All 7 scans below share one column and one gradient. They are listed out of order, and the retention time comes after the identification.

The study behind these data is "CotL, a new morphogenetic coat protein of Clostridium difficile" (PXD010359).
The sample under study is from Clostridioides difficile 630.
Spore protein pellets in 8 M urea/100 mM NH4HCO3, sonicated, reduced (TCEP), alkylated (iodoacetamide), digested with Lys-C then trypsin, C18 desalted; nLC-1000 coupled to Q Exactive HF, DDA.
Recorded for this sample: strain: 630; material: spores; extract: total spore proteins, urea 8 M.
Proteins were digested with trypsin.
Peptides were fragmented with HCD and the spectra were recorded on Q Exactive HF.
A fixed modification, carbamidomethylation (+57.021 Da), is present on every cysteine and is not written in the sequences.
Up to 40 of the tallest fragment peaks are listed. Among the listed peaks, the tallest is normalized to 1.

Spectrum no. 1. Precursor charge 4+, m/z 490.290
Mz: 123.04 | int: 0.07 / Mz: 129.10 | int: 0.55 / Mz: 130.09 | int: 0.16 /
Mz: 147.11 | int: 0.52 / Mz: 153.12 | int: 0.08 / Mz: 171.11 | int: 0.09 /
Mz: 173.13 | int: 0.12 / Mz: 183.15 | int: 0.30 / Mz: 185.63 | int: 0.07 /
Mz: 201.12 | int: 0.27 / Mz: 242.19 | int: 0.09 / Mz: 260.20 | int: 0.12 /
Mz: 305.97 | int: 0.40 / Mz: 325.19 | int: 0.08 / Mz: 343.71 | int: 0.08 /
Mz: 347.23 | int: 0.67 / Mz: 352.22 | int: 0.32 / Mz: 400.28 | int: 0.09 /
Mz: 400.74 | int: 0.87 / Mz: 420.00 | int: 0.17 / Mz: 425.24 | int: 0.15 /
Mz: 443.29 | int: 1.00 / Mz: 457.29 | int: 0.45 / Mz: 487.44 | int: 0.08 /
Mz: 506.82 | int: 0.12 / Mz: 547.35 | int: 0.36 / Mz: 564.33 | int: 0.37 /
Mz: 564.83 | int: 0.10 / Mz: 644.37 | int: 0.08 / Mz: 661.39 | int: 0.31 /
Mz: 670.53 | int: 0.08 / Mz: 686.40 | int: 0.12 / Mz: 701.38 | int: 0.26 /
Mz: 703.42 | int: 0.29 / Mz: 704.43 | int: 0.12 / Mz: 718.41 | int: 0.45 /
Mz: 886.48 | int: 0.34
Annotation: 147.11 is y1 +K | 260.20 is y2 +L | 347.23 is y3 +S | 547.35 is y5 +SI | 661.39 is y6 +N | 718.41 is y7 +G | 242.19 is b2 +KL | 703.42 is b6 | 352.22 is b6++ | 400.74 is b7++ +P | 457.29 is b8++ +I | 506.82 is b9++ +V | 564.33 is b10++ +D | 129.10 is y1-H2O | 130.09 is y1-NH3 | 443.29 is y4-NH3 | 644.37 is y6-NH3 | 701.38 is y7-NH3 | 686.40 is b6-NH3 | 343.71 is b6-NH3++ | 171.11 is int LG | 173.13 is int SI-CO | 201.12 is int SI | 325.19 is int INP | 425.24 is int PIVD
Top candidate: KLPHINPIVDLGNSISLK
Reliability: 0.99
RT: 96.9 min

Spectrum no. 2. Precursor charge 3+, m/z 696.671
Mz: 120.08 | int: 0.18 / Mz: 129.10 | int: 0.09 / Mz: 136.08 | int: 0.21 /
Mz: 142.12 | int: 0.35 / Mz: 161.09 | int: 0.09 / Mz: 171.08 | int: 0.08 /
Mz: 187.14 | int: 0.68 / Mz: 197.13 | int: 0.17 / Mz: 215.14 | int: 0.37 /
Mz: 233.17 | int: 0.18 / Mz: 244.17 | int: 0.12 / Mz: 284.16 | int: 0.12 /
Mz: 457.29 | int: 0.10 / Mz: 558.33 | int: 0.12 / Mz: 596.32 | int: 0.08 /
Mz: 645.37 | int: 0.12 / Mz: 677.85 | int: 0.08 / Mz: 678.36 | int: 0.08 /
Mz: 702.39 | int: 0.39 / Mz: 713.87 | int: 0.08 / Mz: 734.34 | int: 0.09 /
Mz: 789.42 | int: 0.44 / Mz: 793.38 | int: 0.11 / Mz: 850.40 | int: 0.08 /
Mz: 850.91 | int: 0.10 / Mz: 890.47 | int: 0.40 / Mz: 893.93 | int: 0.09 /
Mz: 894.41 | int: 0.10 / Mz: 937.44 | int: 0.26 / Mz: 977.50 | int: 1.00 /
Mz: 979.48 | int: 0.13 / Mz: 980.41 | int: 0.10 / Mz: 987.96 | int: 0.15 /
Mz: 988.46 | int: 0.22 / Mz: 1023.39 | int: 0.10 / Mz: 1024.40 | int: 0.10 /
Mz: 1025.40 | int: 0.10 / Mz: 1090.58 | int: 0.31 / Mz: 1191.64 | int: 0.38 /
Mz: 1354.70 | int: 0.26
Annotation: 244.17 is y2 +PK | 457.29 is y4 +GR | 558.33 is y5 +T | 645.37 is y6 +S | 702.39 is y7 +G | 789.42 is y8 +S | 890.47 is y9 +T | 977.50 is y10 +S | 1090.58 is y11 +I | 1191.64 is y12 +T | 596.32 is y12++ | 1354.70 is y13 +Y | 677.85 is y13++ | 793.38 is y15++ +CA | 850.40 is y16++ +N | 893.93 is y17++ +S | 937.44 is y18++ +S | 987.96 is y19++ +T | 215.14 is b2 +IT | 129.10 is y1-H2O | 197.13 is b2-H2O | 284.16 is b3-H2O | 980.41 is b9-H2O | 187.14 is a2 | 136.08 is Y immonium | 678.36 is y13++ 13C | 850.91 is y16++ 13C | 988.46 is y19++ 13C
Top candidate: ITSSNCAYTISTSGSTGRPK
Reliability: 0.99
RT: 30.9 min

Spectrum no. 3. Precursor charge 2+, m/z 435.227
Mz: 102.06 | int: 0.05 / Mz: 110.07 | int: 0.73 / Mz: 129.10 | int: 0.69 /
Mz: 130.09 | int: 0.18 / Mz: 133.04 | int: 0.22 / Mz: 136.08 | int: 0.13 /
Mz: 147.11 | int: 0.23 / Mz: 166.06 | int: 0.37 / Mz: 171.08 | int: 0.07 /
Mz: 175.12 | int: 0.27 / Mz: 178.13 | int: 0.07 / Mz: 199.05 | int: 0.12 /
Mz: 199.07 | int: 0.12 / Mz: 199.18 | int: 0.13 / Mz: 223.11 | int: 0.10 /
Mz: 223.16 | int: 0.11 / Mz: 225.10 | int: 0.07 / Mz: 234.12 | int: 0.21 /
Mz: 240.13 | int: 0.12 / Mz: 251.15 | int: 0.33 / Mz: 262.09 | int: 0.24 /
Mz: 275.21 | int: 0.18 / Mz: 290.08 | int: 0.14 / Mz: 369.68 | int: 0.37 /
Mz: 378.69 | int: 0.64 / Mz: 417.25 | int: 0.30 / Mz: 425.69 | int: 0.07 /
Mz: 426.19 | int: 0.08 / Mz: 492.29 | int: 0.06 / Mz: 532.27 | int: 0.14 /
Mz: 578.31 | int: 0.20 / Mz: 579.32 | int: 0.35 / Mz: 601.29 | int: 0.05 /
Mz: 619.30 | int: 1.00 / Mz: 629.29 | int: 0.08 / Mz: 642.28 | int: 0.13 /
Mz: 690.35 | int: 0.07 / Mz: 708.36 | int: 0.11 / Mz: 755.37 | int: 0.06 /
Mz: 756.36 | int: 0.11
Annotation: 175.12 is y1 +R | 417.25 is y3 +IE | 532.27 is y4 +D | 619.30 is y5 +S | 756.36 is y6 +H | 378.69 is y6++ | 251.15 is b2 +IH | 601.29 is y5-H2O | 369.68 is y6-H2O++ | 223.16 is a2 | 225.10 is int HS | 102.06 is E immonium | 110.07 is H immonium
Top candidate: IHSDIER
Reliability: 0.99
RT: 15.4 min

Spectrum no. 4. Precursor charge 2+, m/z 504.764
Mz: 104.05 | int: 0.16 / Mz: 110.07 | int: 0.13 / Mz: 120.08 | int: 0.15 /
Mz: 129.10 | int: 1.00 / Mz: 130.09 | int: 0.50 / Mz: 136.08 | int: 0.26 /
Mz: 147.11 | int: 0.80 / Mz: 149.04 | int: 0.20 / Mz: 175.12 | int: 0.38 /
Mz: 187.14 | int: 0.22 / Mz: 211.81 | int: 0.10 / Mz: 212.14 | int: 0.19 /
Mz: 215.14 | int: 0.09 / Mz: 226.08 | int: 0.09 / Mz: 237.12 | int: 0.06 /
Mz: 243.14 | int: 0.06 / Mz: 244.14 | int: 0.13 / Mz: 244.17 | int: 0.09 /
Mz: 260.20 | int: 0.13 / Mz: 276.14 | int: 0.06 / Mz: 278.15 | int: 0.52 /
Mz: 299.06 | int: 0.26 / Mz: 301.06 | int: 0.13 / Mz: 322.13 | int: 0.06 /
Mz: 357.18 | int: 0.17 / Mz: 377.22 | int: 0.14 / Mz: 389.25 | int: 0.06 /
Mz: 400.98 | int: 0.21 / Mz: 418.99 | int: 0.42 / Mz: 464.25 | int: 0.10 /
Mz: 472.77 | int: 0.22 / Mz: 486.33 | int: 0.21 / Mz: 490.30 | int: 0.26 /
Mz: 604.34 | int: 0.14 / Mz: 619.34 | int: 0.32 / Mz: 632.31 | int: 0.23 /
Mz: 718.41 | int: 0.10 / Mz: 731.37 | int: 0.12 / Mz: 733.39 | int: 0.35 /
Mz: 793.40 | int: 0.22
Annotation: 147.11 is y1 +K | 278.15 is y2 +M | 377.22 is y3 +V | 490.30 is y4 +I | 604.34 is y5 +N | 733.39 is y6 +E | 276.14 is b2 +M[Oxidation]K | 632.31 is b5 +ENI | 731.37 is b6 +V | 129.10 is y1-H2O | 130.09 is y1-NH3 | 212.14 is b2-CH4SO | 472.77 is parent-CH4SO++ | 357.18 is int ENI | 104.05 is M immonium
Top candidate: M[Oxidation]KENIVMK
Reliability: 0.99
RT: 18.9 min

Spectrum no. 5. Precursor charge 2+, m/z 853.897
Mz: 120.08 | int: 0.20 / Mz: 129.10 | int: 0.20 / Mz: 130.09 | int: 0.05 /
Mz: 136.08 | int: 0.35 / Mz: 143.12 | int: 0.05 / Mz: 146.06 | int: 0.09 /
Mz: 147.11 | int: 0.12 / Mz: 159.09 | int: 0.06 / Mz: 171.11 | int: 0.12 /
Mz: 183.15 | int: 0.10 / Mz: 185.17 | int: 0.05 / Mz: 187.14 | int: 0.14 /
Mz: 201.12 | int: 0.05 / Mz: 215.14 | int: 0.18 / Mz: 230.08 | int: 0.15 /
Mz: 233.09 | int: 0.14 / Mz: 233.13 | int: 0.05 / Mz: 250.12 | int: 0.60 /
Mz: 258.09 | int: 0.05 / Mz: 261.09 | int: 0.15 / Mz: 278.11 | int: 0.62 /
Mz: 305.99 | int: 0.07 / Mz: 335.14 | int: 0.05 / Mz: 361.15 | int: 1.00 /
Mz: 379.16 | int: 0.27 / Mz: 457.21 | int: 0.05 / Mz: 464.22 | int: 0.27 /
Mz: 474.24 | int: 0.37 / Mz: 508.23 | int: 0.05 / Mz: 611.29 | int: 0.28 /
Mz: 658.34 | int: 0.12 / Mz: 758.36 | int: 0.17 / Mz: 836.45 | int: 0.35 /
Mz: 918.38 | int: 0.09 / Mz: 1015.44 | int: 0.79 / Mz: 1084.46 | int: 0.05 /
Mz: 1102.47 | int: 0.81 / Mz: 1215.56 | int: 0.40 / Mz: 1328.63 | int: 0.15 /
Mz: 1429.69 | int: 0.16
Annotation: 147.11 is y1 +K | 464.22 is y4 +GME | 611.29 is y5 +F | 758.36 is y6 +F | 918.38 is y7 +C | 1015.44 is y8 +P | 508.23 is y8++ | 1102.47 is y9 +S | 1215.56 is y10 +I | 1328.63 is y11 +L | 1429.69 is y12 +T | 278.11 is b2 +NY | 379.16 is b3 +T | 129.10 is y1-H2O | 130.09 is y1-NH3 | 1084.46 is y9-H2O | 261.09 is b2-NH3 | 361.15 is b3-H2O | 474.24 is b4-H2O | 250.12 is a2 | 187.14 is int TL-CO | 201.12 is int IS | 215.14 is int TL | 258.09 is int PC | 120.08 is F immonium | 136.08 is Y immonium
Top candidate: NYTLISPCFFGMEK
Reliability: 0.99
RT: 90.2 min

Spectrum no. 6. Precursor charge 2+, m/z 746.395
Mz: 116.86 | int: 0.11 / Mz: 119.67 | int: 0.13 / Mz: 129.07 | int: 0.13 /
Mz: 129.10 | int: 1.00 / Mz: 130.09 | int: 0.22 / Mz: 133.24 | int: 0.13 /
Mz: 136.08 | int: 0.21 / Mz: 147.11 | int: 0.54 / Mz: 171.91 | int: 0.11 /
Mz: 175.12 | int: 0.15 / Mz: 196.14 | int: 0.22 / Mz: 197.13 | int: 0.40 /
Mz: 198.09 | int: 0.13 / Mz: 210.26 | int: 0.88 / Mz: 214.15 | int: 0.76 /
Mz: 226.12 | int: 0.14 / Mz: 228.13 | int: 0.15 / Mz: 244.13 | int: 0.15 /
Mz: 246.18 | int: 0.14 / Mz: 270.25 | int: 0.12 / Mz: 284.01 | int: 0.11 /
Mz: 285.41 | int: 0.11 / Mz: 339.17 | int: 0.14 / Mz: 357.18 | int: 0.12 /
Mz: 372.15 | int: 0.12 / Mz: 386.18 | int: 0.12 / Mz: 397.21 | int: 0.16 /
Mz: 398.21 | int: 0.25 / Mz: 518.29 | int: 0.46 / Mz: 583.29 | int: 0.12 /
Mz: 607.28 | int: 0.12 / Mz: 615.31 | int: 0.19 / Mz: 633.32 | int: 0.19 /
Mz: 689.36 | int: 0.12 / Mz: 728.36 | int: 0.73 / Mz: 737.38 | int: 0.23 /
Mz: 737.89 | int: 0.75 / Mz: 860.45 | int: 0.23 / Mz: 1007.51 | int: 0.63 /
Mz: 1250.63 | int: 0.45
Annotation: 147.11 is y1 +K | 246.18 is y2 +V | 518.29 is y5 +NSA | 633.32 is y6 +D | 860.45 is y8 +NI | 1007.51 is y9 +F | 1250.63 is y11 +DK | 357.18 is b3 +QID | 129.10 is y1-H2O | 130.09 is y1-NH3 | 339.17 is b3-H2O | 615.31 is b5-NH3 | 728.36 is b6-H2O | 214.15 is a2 | 737.38 is parent-H2O++ | 737.89 is parent-NH3++ | 228.13 is int NI | 244.13 is int DK
Top candidate: QIDKFNIDNSAVK
Reliability: 0.99
RT: 42.0 min

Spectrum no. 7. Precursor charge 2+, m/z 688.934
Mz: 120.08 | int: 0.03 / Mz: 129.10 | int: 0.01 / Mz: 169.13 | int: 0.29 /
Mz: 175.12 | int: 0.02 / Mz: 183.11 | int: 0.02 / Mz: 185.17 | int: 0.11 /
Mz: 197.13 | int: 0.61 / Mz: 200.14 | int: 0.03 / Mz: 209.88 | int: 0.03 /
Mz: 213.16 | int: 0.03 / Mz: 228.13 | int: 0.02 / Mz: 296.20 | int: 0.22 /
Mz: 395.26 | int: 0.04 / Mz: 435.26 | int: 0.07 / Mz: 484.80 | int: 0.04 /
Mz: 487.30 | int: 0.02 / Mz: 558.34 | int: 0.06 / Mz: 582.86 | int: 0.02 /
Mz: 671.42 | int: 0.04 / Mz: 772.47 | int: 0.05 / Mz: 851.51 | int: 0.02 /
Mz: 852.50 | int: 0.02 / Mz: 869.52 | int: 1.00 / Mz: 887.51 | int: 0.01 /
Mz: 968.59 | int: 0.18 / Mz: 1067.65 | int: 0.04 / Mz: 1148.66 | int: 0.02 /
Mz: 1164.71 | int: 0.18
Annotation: 175.12 is y1 +R | 487.30 is y4 +LAQ | 558.34 is y5 +A | 671.42 is y6 +I | 772.47 is y7 +T | 869.52 is y8 +P | 435.26 is y8++ | 968.59 is y9 +V | 484.80 is y9++ | 1067.65 is y10 +V | 1164.71 is y11 +P | 582.86 is y11++ | 213.16 is b2 +VI | 851.51 is y8-H2O | 852.50 is y8-NH3 | 185.17 is a2 | 169.13 is int PV-CO | 197.13 is int PV | 296.20 is int PVV
Top candidate: VIPVVPTIALAQR
Reliability: 0.99
RT: 86.7 min